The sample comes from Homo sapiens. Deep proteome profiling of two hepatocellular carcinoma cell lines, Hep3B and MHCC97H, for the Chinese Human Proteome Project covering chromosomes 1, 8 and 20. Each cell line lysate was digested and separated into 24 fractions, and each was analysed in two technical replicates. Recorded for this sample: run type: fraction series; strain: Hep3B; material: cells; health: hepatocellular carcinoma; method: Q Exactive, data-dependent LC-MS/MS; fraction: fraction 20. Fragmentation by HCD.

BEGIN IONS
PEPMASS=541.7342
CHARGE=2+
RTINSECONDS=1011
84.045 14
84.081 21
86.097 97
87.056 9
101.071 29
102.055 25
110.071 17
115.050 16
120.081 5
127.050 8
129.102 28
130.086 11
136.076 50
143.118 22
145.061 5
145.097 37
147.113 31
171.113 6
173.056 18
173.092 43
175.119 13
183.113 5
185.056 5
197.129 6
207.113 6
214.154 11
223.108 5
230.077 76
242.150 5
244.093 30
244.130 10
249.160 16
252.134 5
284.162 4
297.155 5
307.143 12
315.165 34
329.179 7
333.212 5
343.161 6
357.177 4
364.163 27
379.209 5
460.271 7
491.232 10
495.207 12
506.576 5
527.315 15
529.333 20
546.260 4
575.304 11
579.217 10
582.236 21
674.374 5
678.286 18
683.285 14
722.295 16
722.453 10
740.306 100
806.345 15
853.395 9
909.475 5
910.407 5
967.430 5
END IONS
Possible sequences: {"N[+0.9840]GGLGTSMGC[+57.0215]K": 0.99}
Elemental formula: C41H71N13O17S2
Calculated mass: 1081.4532 Da
Cleavages seen: 10 of 10
Source protein: UTP--glucose-1-phosphate uridylyltransferase (UGP2, Q16851)
Species: Homo sapiens
Measured neutral mass: 1081.454 Da
Peak identities: 147.11 (y1); 307.14 (y2); 364.16 (y3); 495.21 (y4); 582.24 (y5); 683.29 (y6); 740.31 (y7); 853.40 (y8); 910.41 (y9); 967.43 (y10); 173.06 (b2); 230.08 (b3); 343.16 (b4); 129.10 (y1-H2O); 130.09 (y1-NH3); 722.30 (y7-H2O); 145.06 (a2); 315.17 (a4); 87.06 (internal-GG-CO); 115.05 (internal-GG); 143.12 (internal-GL-CO); 171.11 (internal-GL); 329.18 (internal-GLGT); 84.08 (imm. K-NH3); 86.10 (imm. L/I)